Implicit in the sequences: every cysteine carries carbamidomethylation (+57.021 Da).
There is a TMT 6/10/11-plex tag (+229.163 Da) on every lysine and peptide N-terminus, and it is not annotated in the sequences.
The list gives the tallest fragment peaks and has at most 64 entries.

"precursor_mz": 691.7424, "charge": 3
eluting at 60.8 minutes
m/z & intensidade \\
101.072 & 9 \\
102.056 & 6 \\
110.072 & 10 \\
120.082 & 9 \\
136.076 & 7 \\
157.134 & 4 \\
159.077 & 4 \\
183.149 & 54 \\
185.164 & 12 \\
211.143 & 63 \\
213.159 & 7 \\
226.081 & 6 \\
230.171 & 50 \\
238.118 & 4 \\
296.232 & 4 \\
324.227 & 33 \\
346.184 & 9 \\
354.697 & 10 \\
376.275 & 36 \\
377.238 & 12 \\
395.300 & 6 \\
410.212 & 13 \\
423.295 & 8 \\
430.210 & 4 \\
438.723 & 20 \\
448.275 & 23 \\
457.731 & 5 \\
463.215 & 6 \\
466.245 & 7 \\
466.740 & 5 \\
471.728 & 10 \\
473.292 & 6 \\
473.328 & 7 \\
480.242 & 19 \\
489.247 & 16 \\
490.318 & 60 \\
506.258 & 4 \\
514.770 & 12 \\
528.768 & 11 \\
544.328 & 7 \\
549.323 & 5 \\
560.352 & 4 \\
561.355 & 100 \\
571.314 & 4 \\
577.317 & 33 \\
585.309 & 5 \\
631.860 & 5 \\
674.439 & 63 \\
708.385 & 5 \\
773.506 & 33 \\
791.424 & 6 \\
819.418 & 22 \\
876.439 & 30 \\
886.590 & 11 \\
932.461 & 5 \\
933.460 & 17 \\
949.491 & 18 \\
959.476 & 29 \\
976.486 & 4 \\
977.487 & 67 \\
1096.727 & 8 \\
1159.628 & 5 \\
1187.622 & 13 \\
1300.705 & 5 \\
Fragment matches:
101.072,Q immonium
102.056,E immonium
120.082,F immonium
159.077,internal GT
183.149,internal PL-CO
185.164,internal LV-CO
211.143,internal PL
213.159,internal LV
230.171,intact tag
324.227,internal PLL
376.275,y1
377.238,b1
423.295,internal PLLV
448.275,b2
473.292,y2-NH3
490.318,y2
544.328,y3-NH3
549.323,a3
561.355,y3
577.317,b3
674.439,y4
773.506,y5
791.424,a5
819.418,b5
876.439,b6
886.590,y6
949.491,a7
959.476,b7-H2O
977.487,b7
1096.727,y8
1159.628,a9
1187.622,b9
1300.705,b10
Peptide: FAENQGTPLLVIANK [0.99]
Elemental formula: C89[13C]8H159N21[15N]2O26
Share of listed intensity explained: 77%
Bonds covered: 12 of 14
Source protein: ADP-ribosylation factor-like protein 4C (ARL4C, P56559)
Position in protein: 114-128
Organism: Homo sapiens
Neutral mass: 2072.205 Da
Order taken from the database: N4-Q5, P8-L9

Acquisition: The sample derives from Homo sapiens. Experimental condition: strain: A549; material: cells; time: 3 days after transfection; medium: DMEM with 10% fetal calf serum; mixed conditions: siControl and siKMT9alpha knock-down, 4 replicates each. Protease: trypsin. Note that the data were acquired on Q Exactive with HCD fragmentation.